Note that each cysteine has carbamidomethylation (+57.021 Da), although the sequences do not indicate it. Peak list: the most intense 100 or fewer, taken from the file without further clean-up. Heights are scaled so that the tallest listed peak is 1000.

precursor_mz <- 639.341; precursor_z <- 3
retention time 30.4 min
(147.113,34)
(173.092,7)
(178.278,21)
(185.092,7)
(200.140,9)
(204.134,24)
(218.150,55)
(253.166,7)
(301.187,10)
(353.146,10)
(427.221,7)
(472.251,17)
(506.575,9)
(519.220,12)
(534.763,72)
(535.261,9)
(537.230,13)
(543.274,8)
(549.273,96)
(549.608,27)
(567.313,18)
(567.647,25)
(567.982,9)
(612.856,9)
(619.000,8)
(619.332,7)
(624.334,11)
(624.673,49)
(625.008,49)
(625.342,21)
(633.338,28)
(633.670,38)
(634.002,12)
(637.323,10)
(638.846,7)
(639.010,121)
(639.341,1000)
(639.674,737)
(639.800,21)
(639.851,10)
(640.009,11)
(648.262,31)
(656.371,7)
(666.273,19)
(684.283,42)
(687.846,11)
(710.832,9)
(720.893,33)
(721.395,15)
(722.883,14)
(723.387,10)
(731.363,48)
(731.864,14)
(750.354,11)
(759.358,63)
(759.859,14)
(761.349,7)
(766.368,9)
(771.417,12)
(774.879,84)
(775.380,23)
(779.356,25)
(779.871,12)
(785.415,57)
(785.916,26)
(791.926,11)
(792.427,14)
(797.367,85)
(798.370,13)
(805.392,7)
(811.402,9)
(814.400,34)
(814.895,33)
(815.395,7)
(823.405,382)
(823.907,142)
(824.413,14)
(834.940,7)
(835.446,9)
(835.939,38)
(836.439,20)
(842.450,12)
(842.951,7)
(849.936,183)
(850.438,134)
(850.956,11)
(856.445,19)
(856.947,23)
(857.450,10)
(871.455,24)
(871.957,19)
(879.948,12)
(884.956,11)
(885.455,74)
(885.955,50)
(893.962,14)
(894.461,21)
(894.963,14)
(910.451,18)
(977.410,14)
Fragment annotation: 147.113 y1 +K | 218.150 y2 +A | 805.392 y7 | 722.883 y12^2 | 472.251 b4 | 612.856 b10^2 | 656.371 b11^2 +S | 720.893 b12^2 +E | 785.415 b13^2 +E | 849.936 b14^2 +E | 885.455 b15^2 +A | 200.140 y2-H2O | 253.166 b2-NH3 | 633.338 precursor-H2O^3 | 633.670 precursor-NH3^3 | 639.341 precursor^3 | 634.002 precursor-NH3^3 iso1 | 639.674 precursor^3 iso1 | 640.009 precursor^3 iso2 | 721.395 b12^2 iso1 | 723.387 y12^2 iso1 | 785.916 b13^2 iso1 | 850.438 b14^2 iso1 | 885.955 b15^2 iso1
First choice: LRSDLERLQLSEEEAK
Estimated probability: 99%
Competing matches: none close
Formula: C80H138N24O30
Calculated mass: 1915.0011 Da
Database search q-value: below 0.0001
From protein: Unconventional myosin-Va (MYO5A, Q9Y4I1)
Residues: 964-979
Stretches of unproven order: L1-D4, L5-Q9

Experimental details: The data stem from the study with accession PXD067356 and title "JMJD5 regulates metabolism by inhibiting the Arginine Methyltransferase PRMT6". The study's record names Homo sapiens and Mus musculus. The sample: genotype: JMJD5 catalytically dead mutant. The proteins underwent trypsin digestion. Instrument: Orbitrap Fusion Lumos (fragmentation by HCD).